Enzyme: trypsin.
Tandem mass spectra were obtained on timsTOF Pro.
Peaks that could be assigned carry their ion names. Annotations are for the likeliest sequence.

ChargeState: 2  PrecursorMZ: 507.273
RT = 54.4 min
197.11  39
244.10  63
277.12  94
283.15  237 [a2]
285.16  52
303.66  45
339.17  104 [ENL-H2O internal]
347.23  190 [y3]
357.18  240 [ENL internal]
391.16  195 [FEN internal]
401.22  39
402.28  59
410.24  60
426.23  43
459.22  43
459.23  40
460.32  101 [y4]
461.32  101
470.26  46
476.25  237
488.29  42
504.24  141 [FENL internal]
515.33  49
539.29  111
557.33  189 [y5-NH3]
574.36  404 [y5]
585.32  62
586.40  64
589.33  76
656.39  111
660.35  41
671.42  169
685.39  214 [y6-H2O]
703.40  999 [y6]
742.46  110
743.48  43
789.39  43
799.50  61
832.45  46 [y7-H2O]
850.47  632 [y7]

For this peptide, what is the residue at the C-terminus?
Residue: lysine (K).

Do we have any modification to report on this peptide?
Modifications to report: none.

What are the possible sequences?
YFENLLSK (confident)

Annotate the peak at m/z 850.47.
It is y7 at m/z 850.47: the last 7 residues (FENLLSK), charge 1+.

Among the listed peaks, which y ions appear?
y3, y4, y5, y6 and y7.